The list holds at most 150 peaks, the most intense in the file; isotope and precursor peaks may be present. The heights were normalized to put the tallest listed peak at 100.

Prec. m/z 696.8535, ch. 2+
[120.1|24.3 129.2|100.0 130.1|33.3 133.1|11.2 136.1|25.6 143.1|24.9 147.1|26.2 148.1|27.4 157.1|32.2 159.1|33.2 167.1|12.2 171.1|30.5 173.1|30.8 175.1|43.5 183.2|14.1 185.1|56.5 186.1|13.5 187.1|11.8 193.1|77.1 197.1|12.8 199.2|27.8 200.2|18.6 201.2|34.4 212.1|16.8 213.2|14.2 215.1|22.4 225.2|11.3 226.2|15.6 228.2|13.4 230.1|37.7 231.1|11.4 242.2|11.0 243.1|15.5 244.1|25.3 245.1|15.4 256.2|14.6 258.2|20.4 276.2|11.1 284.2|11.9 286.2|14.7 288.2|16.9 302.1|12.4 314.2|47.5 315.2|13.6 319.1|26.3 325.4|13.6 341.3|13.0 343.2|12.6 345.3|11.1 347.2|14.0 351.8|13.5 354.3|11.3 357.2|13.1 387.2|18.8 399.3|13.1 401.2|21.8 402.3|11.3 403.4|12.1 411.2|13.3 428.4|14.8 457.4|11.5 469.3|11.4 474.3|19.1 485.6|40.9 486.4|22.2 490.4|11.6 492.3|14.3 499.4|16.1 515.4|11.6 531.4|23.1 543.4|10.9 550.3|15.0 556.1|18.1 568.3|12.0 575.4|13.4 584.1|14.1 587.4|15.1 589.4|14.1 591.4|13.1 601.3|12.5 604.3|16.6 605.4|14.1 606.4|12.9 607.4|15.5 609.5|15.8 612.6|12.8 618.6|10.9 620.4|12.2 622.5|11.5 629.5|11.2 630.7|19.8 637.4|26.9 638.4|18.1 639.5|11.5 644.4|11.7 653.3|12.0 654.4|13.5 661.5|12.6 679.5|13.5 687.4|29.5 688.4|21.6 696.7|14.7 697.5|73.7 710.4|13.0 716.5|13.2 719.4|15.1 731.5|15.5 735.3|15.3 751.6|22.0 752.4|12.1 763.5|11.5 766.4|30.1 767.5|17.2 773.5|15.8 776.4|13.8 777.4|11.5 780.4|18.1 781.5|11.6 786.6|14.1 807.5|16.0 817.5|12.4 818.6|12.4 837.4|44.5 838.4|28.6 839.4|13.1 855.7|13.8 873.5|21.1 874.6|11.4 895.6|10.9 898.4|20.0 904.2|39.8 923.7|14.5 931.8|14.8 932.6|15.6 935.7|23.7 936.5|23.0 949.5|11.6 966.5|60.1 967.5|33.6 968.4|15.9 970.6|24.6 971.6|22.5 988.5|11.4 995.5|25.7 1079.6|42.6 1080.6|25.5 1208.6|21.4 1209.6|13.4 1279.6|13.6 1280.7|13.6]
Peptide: IAELEAEYE[Carbamidomethyl]IR
P(correct): 75%
Alternatives: n/a
Precursor neutral mass: 1391.692 Da
Marked peaks: 136.1 imm Y, 157.1 a2 or y1-H2O, 167.1 b2-H2O, 175.1 y1, 185.1 b2, 286.2 a3, 288.2 y2, 314.2 b3, 399.3 a4, 474.3 y3, 620.4 y4-NH3, 637.4 y4, 766.4 y5, 767.5 y5 M+1, 837.4 y6, 838.4 y6 M+1, 966.5 y7, 967.5 y7 M+1, 1079.6 y8, 1080.6 y8 M+1, 1208.6 y9, 1209.6 y9 M+1, 1279.6 y10, 1280.7 y10 M+1

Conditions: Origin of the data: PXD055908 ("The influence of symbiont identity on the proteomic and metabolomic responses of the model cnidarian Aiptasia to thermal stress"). Organism: Exaiptasia diaphana. Experimental condition: material: host tissue fraction (symbionts removed). The digesting enzyme was trypsin. The spectra come from Orbitrap Fusion Lumos, and fragmentation was by HCD. Fragment masses are of low resolution, good to about 0.5 m/z.